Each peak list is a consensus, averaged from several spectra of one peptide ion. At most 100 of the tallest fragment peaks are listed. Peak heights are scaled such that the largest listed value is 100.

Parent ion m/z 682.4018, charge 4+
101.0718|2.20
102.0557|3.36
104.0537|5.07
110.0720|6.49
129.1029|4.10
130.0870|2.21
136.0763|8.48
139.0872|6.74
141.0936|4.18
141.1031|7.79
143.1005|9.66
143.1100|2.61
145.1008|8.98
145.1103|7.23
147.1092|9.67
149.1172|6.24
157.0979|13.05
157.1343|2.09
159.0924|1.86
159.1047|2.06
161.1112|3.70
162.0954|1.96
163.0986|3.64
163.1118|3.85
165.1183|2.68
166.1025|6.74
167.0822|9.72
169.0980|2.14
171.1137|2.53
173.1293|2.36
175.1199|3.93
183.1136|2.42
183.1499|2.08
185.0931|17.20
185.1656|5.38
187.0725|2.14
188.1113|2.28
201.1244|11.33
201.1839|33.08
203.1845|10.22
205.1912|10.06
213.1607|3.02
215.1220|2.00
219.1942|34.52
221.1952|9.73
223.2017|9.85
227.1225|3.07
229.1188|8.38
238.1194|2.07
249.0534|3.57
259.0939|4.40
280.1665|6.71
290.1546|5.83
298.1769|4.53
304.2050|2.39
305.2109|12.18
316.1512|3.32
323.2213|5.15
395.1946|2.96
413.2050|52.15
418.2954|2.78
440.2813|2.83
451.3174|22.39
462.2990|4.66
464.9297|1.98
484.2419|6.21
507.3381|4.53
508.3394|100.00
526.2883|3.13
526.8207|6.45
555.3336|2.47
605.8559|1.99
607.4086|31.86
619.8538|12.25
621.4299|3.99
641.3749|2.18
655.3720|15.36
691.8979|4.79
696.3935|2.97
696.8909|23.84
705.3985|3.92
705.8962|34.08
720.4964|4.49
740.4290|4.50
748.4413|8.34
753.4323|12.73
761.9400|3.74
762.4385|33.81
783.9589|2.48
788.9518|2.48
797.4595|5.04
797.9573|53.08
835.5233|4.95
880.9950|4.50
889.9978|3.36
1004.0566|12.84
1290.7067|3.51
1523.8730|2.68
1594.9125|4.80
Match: (+304.21)-WK(+304.21)EGEATLAPSLDLVGK(+304.21) (very strong)
Mods: an iTRAQ 8-plex tag on the N-terminus, an iTRAQ 8-plex tag on K2 and an iTRAQ 8-plex tag on K17 | Theoretical neutral mass: 2725.5782 Da | Explained intensity: 64% | Bonds covered: 14 of 16
Assignments: 508.3394 = y2+, 797.9573 = b9++, 413.2050 = internal PSLD, 705.8962 = b7++, 762.4385 = b8++, 607.4086 = y3+, 696.8909 = b7-H2O++, 451.3174 = y1+, 185.0931 = internal PS, 655.3720 = b6++, 157.0979 = internal VG, 1004.0566 = b13++, 753.4323 = b8-H2O++, 619.8538 = b5++, 305.2109 = intact tag, 201.1244 = internal SL, 167.0822 = internal PS-H2O, 229.1188 = internal LD, 141.1031 = internal AP-CO, 280.1665 = internal PSL-H2O, 526.8207 = b3++, 185.1656 = internal LV-CO, 835.5233 = y5+, 1594.9125 = b9+, 462.2990 = b2++, 298.1769 = internal PSL, 880.9950 = b11-H2O++, 720.4964 = y4+, 129.1029 = internal VG-CO, 102.0557 = imm. E, 889.9978 = b11++, 316.1512 = internal SLD, 526.2883 = internal PSLDL, 213.1607 = internal LV, 1523.8730 = b8+, 788.9518 = b9-H2O++, 555.3336 = b4++, 183.1136 = internal SL-H2O, 304.2050 = y3++, 173.1293 = internal SL-CO, 169.0980 = internal AP, 187.0725 = internal EG, 159.0924 = imm. W

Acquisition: The material is from Escherichia coli. Peptide fragmentation: HCD.